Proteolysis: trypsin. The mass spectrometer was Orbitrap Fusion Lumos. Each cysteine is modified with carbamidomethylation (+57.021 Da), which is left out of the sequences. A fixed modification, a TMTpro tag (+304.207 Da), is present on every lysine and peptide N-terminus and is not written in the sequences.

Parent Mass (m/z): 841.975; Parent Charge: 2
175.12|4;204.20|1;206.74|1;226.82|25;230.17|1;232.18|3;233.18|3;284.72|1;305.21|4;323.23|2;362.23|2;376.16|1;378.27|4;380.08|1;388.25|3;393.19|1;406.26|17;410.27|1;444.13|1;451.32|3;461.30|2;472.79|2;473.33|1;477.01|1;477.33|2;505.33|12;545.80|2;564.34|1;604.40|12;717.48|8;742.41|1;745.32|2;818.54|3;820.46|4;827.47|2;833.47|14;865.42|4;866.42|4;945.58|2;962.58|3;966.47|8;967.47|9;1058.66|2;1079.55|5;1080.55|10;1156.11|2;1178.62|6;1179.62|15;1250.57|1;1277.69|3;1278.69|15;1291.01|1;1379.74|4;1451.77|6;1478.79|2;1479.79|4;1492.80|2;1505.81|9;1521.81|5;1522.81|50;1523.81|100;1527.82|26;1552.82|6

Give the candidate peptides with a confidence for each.
1. TVVLTGSLSQMSR (0.99)

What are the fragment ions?
- y1, 175.12
- y3, 393.19
- y8, 865.42
- y9, 966.47
- y10, 1079.55
- y11, 1178.62
- y12, 1277.69
- b1, 406.26
- b2, 505.33
- b3, 604.40
- b4, 717.48
- b5, 818.54
- b7, 962.58
- y3-NH3, 376.16
- a1, 378.27
- a2, 477.33
- p-NH3++, 833.47
- tag ion, 305.21
- y8 isotope, 866.42
- y9 isotope, 967.47

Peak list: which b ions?
b1, b2, b3, b4, b5 and b7.

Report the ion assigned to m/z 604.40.
The ion observed at m/z 604.40 is b3. It represents the first 3 residues (TVV), charge 1+.

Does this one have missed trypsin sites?
No, none.